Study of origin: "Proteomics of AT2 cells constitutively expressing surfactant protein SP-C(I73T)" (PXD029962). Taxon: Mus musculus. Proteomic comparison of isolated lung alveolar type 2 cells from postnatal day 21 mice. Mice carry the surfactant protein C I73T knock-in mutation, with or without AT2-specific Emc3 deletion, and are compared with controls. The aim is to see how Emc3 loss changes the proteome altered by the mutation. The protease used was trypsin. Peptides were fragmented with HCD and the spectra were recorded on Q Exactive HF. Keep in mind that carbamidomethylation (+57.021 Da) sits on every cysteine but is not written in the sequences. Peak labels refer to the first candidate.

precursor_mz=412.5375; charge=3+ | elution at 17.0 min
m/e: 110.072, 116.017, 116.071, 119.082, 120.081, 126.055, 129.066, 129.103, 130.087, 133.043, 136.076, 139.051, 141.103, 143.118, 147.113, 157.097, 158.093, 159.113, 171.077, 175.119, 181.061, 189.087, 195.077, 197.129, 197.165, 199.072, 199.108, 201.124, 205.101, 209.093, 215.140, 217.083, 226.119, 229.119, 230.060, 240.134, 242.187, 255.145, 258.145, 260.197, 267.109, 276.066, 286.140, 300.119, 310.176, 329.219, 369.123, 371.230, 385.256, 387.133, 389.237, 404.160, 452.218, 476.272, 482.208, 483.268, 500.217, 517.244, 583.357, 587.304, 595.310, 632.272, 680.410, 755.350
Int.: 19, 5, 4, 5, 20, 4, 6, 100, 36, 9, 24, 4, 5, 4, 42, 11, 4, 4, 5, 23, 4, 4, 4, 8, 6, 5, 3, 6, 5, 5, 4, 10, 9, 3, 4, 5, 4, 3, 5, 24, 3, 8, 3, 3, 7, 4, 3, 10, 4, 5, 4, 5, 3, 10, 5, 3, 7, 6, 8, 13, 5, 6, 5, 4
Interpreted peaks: 147.11 (y1) | 260.20 (y2) | 389.24 (y3) | 476.27 (y4) | 276.07 (b2) | 404.16 (b3) | 517.24 (b4) | 632.27 (b5) | 129.10 (y1-18) | 130.09 (y1-17) | 242.19 (y2-18) | 371.23 (y3-18) | 587.30 (y5-17) | 387.13 (b3-17) | 500.22 (b4-17) | 133.04 (a1)
Leading candidate: CDKLDQSEIK
Posterior probability: 99%
Modified residues: only the fixed ones | Monoisotopic mass: 1234.5864 Da | Bonds covered: 8 of 9 | Protein: Dedicator of cytokinesis protein 9 (Dock9, Q8BIK4) | Location: 1301-1310 | Neutral mass: 1234.591 Da | Residues whose order the peaks leave open: C1-D2